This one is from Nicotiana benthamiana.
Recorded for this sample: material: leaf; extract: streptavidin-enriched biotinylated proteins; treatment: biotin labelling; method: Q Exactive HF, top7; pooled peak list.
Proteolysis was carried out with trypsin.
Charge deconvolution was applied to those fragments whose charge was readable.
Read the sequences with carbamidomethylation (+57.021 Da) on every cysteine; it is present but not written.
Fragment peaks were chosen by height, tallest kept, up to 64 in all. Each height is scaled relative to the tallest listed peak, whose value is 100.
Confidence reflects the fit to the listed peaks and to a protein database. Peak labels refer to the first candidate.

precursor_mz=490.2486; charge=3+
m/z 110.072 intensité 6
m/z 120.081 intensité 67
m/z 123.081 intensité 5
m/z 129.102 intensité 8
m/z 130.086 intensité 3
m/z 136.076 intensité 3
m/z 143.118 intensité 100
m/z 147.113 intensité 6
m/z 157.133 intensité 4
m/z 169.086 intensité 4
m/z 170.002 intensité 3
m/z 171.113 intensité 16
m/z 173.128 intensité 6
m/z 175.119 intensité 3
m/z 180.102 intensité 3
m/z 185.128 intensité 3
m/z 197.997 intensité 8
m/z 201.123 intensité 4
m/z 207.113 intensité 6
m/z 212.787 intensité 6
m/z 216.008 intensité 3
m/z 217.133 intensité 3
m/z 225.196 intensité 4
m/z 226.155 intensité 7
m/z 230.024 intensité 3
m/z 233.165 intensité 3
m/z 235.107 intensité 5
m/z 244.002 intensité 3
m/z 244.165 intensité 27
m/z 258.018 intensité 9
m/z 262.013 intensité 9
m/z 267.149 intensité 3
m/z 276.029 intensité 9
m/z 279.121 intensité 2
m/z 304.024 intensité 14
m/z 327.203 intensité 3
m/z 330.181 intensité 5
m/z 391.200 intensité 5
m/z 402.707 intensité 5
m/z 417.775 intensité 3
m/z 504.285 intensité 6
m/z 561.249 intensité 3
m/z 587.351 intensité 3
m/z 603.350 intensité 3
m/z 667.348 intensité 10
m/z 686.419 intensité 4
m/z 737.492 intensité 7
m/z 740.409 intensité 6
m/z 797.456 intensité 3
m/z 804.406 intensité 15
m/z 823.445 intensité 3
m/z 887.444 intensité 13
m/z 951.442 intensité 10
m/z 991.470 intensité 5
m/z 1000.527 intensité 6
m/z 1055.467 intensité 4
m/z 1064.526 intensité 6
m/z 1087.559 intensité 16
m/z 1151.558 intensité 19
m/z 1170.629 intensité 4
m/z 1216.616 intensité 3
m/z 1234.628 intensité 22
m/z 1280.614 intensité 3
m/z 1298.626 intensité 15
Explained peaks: 147.113 is y1+ | 244.165 is y2+ | 391.200 is y3+ | 504.285 is y4+ | 667.348 is y5+ | 804.406 is y6+ | 402.707 is y6++ | 951.442 is y7+ | 1064.526 is y8+ | 1151.558 is y9+ | 1298.626 is y10+ | 171.113 is b2+ | 129.102 is y1-H2O+ | 130.086 is y1-NH3+ | 226.155 is y2-H2O+ | 327.203 is y3-CH4SO+ | 603.350 is y5-CH4SO+ | 740.409 is y6-CH4SO+ | 887.444 is y7-CH4SO+ | 1000.527 is y8-CH4SO+ | 1087.559 is y9-CH4SO+ | 1234.628 is y10-CH4SO+ | 1280.614 is y10-H2O+ | 143.118 is a2+ | 173.128 is SL-CO internal | 201.123 is SL internal | 207.113 is FS-CO internal | 235.107 is FS internal | 561.249 is LM(ox)HY internal | 110.072 is immonium H | 120.081 is immonium F | 136.076 is immonium Y
Shortlist:
#1 GLFSLM(ox)HYLM(ox)PK, probability 0.99
Mods: oxidation on M6 and oxidation on M10 | Monoisotopic mass: 1467.7254 Da | Intensity explained: 75% | Bonds covered: 10 of 11 | Stretches of unproven order: G1-L2